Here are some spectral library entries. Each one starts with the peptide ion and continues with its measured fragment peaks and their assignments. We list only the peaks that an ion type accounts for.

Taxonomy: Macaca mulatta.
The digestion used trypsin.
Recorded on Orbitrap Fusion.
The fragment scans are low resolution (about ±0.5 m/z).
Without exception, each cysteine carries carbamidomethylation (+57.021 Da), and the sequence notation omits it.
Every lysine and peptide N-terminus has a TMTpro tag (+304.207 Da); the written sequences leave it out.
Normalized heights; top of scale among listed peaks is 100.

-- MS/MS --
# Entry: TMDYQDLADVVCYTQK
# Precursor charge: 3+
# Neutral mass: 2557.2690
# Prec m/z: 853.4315
451.3 <71> = y1+
452.2 <8> = y1+ M+1
502.3 <15> = y5++
529.8 <7> = b6++
562.4 <16> = y2-NH3+
579.4 <37> = y2+
586.3 <32> = b7++
621.8 <38> = b8++
652.3 <12> = b3+
679.3 <26> = b9++
680.5 <57> = y3+
728.9 <78> = b10++
778.4 <100> = b11++
843.5 <14> = y4+
939.9 <12> = b13++
981.5 <11> = b14-H2O++
985.5 <18> = y5-H2O+
990.5 <15> = b14++
1003.5 <50> = y5+
1045.6 <10> = b15-H2O++
1054.5 <8> = b15++
1058.6 <14> = b6+
1102.6 <24> = y6+
1171.6 <7> = b7+
1242.6 <21> = b8+
1357.7 <13> = b9+
1456.7 <28> = b10+
1555.8 <44> = b11+
1556.8 <20> = b11+ M+1
Probability: 99%

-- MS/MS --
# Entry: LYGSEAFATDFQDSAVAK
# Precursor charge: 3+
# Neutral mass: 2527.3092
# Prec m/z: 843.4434
418.3 <5> = b1+
451.3 <44> = y1+
452.3 <8> = y1+ M+1
504.3 <4> = y2-H2O+
522.3 <100> = y2+
523.4 <23> = y2+ M+1
581.4 <4> = b2+
603.4 <5> = y3-H2O+
620.4 <3> = b3-H2O+
621.4 <44> = y3+
622.4 <13> = y3+ M+1
680.3 <4> = b10++
692.5 <7> = y4+
753.8 <7> = b11++
779.4 <6> = y5+
875.3 <4> = b13++
894.5 <8> = y6+
909.9 <4> = b14-H2O++
918.9 <11> = b14++
925.5 <10> = b6+
926.5 <5> = b6+ M+1
946.0 <53> = y15++
954.4 <16> = b15++
994.9 <7> = b16-H2O++
1004.5 <68> = b16++
1030.5 <4> = b17-H2O++
1039.6 <41> = b17++
1072.5 <15> = b7+
1073.7 <4> = b7+ M+1
1143.6 <11> = b8+
1144.6 <6> = b8+ M+1
1244.6 <11> = b9+
1245.6 <6> = b9+ M+1
1359.7 <5> = b10+
1360.6 <4> = b10+ M+1
1506.7 <4> = b11+
Probability: 99%